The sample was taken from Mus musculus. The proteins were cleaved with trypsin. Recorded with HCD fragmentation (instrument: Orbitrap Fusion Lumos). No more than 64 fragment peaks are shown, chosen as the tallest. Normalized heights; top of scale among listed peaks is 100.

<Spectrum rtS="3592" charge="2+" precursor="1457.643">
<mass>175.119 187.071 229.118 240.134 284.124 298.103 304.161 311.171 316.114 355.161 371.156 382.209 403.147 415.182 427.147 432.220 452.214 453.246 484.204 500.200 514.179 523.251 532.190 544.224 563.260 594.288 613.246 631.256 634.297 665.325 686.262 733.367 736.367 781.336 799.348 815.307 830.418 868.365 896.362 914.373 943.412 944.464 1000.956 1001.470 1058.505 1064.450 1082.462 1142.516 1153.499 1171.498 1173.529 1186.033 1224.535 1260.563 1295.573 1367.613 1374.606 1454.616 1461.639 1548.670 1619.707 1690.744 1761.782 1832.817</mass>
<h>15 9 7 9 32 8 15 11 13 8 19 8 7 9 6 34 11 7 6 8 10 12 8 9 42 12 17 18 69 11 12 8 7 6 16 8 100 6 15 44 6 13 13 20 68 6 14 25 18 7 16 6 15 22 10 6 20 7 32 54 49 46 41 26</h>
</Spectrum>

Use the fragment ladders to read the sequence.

The neutral mass of the precursor (m/z 1457.643, 2+) is 2913.271 Da.

y ions: C-terminus first, starting mass water plus a proton (19.018):
y1 175.119: +156.101 = R
y2 304.161: +129.042 = E
y3 432.220: +128.059 = Q
y4 563.260: +131.040 = M
y5 634.297: +71.037 = A
y6 733.367: +99.070 = V
y7 830.418: +97.051 = P
y8 944.464: +114.046 = N
y? 1058.505: +114.041 = a gap consistent with N, or G + G
y? 1173.529: +115.024 = D
y? 1260.563: +87.034 = S
y? 1374.606: +114.043 = N
y? 1461.639: +87.033 = S
y? 1548.670: +87.031 = S
y? 1619.707: +71.037 = A
y? 1690.744: +71.037 = A
y? 1761.782: +71.038 = A
y? 1832.817: +71.035 = A
Final y -> MH+: 1081.46 = residues not identified by this step

The b series goes from the N-terminus, and its starting value is a proton (1.007):
b2 229.118: +228.111 = a gap that may be D + L/I, or E + V, or M + P (this step gives no order)
b? 415.182: +186.064 = a gap that may be W, or A + D, or E + G (this step gives no order)
b? 544.224: +129.042 = E
b? 631.256: +87.032 = S
b? 799.348: +168.092 = a gap that may be A + P (this step gives no order)
b? 914.373: +115.025 = D
b? 1082.462: +168.089 = a gap that may be A + P (this step gives no order)
b? 1153.499: +71.037 = A
b? 1224.535: +71.036 = A
b? 1295.573: +71.038 = A

The steps fix (228.111 Da)(186.064 Da)ES(168.092 Da)D(168.089 Da)AAAASSNSD(114.041 Da)NPVAMQER, where a mass stands for residues that they leave open.

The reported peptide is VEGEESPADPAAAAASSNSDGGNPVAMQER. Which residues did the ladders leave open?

The gap of 228.111 is VE, calculated 228.111.
The gap of 186.064 is GE, calculated 186.064.
The gap of 168.092 is PA, calculated 168.090.
The gap of 168.089 is PA, calculated 168.090.
The gap of 114.041 is GG, calculated 114.043.
Total: 2913.268 Da calculated, 2913.271 Da from the precursor.

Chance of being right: 0.99
Peak assignments:
y1: 175.119
internal-EG: 187.071
b2: 229.118
internal-PAA: 240.134
internal-PAD: 284.124
internal-EGE-H2O: 298.103
y2: 304.161
internal-NPV: 311.171
internal-EGE: 316.114
internal-ADPA: 355.161
internal-SPAD: 371.156
internal-NPVA: 382.209
internal-GEES: 403.147
b4: 415.182
y3: 432.220
internal-PADPA: 452.214
internal-PAAAAA: 453.246
internal-PADPAA: 523.251
b5: 544.224
y4: 563.260
b6-H2O: 613.246
b6: 631.256
y5: 634.297
y6: 733.367
b8-H2O: 781.336
b8: 799.348
y7: 830.418
b9-H2O: 896.362
b9: 914.373
y8: 944.464
y21++: 1000.956
y10: 1058.505
b11-H2O: 1064.450
b11: 1082.462
y24++: 1142.516
b12: 1153.499
y11: 1173.529
y25++: 1186.033
b13: 1224.535
y12: 1260.563
b14: 1295.573
y13: 1374.606
y14: 1461.639
y15: 1548.670
y16: 1619.707
y17: 1690.744
y18: 1761.782
y19: 1832.817